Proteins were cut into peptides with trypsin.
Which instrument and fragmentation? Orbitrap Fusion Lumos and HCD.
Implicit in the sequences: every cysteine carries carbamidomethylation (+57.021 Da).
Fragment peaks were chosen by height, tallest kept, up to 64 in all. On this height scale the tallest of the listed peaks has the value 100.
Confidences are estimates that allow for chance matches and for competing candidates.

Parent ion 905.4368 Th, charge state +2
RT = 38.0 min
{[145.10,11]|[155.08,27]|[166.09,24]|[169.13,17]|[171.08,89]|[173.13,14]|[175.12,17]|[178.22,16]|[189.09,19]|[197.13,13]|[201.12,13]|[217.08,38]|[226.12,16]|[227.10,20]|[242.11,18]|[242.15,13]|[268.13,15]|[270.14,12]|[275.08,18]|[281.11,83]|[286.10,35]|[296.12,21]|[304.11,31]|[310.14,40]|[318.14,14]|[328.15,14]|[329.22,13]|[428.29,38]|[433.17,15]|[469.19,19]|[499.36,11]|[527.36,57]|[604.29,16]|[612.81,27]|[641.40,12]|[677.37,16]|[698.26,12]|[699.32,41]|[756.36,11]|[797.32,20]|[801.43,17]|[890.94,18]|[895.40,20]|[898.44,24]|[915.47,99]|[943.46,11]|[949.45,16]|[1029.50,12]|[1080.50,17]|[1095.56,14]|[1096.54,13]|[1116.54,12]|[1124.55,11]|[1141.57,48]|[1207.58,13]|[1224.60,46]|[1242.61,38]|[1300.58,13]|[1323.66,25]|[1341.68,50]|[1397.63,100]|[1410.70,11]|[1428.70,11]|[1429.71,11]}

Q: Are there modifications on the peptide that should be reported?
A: No modification to report.

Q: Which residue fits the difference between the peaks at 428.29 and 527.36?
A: Delta = 99.07; match: valine (V) (residue mass 99.07).

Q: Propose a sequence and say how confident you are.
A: KTVVVNCNPETVSTDF, probability 0.99

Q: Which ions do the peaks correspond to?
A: y1 (166.09); y2 (281.11); y4 (469.19); y8 (895.40); b3 (329.22); b4 (428.29); b5 (527.36); b6 (641.40); b7 (801.43); b8 (915.47); b10 (1141.57); b11 (1242.61); b12 (1341.68); b8-17 (898.44); b10-17 (1124.55); b11-18 (1224.60); b11-18^2+ (612.81); b12-18 (1323.66); b13-18 (1410.70); a5 (499.36); int(ST-18) (171.08); int(TV-28) (173.13); int(ST) (189.09); int(TV) (201.12); int(TD) (217.08); int(PE) (227.10); int(NC) (275.08); int(STD-18) (286.10); int(STD) (304.11); int(PET-18) (310.14); int(PET) (328.15)

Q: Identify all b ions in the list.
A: b3, b4, b5, b6, b7, b8, b10, b11 and b12.

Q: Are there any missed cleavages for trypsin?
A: 1 missed, following K1.